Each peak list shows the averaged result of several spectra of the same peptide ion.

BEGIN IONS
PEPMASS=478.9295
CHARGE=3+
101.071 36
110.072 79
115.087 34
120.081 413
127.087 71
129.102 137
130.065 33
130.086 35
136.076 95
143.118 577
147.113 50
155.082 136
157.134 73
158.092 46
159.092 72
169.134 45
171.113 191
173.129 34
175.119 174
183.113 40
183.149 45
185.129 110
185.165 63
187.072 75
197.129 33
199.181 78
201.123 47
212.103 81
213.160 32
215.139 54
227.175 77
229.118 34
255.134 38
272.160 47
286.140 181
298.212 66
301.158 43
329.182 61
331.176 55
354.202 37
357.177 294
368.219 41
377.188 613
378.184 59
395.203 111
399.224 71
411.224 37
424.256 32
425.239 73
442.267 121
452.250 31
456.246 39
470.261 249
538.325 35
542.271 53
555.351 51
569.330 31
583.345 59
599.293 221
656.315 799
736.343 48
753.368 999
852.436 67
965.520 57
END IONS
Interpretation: GLDAILVPGGFGYR
P(correct): 0.99
Share of listed intensity explained: 84% | Protein's organism: Escherichia coli | Order not shown by the fragments: G1-L2, G12-Y13
Assigned peaks: y7 (753.368); y6 (656.315); y7 2+ (377.188); a2 (143.118); imm. F (120.081); b4 (357.177); b5 (470.261); y5 (599.293); b2 (171.113); b3 (286.140); y1 (175.119); int(PG) (155.082); a5 (442.267); y3 (395.203); int(AI) (185.129); imm. Y (136.076); int(PGG) (212.103); int(IL-CO) (199.181); int(IL) (227.175); int(DA) (187.072); int(AI-CO) (157.134); int(PG-CO) (127.087); y8 (852.436); int(AIL) (298.212); int(LV-CO) (185.165); a4 (329.182); b6 (583.345); y9 (965.520); y4 (542.271); a6 (555.351); y7-NH3 (736.343); int(LD-CO) (201.123); y1-NH3 (158.092); int(VP-CO) (169.134); int(LD) (229.118); int(VP) (197.129); int(LV) (213.160); b5-H2O (452.250)

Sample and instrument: Species: Escherichia coli. For these spectra the fragmentation method was HCD.